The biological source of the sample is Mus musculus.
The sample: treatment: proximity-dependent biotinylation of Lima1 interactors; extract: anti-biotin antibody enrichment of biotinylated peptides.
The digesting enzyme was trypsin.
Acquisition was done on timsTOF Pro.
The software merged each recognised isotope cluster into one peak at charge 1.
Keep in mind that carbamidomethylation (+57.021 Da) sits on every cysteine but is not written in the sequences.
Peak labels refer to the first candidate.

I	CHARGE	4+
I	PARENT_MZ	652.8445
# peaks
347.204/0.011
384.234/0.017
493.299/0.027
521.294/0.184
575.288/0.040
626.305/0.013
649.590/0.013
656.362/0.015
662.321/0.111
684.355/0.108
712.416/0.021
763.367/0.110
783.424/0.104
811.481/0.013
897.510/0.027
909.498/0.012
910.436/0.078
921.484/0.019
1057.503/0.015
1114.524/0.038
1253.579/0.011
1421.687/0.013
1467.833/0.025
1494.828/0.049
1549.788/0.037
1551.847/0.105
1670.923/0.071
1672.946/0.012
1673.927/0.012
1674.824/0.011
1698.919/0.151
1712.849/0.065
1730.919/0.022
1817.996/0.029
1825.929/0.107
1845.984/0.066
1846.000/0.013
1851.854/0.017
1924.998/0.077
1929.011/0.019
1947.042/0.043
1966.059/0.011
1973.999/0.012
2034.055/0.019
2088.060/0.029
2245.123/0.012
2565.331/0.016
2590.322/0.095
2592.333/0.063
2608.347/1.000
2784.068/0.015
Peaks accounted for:
347.204 y(3) +ATR
575.288 y(5) +NN
662.321 y(6) +S
763.367 y(7) +T
910.436 y(8) +F
1057.503 y(9) +F
1114.524 y(10) +G
1421.687 y(13) +AVH
1549.788 y(14) +K
1712.849 y(15) +Y
1825.929 y(16) +L
1924.998 y(17) +V
2088.060 y(18) +Y
384.234 b(3) +RLN
521.294 b(4) +H
684.355 b(5) +Y
783.424 b(6) +V
1494.828 b(12)
1551.847 b(13) +G
1698.919 b(14) +F
1845.984 b(15) +F
1947.042 b(16) +T
2034.055 b(17) +S
1929.011 b(16)-H2O
2245.123 b(19)-NH3
493.299 a(4)
656.362 a(5)
1670.923 a(14)
1817.996 a(15)
2608.347 p
Call: RLNHYVLYKAVHGFFTSNNATR
Certainty: secure, 99%
Matched intensity: 86% | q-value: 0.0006 | Protein: 26S proteasome non-ATPase regulatory subunit 3 (Psmd3, P14685) | Measured neutral mass: 2607.349 Da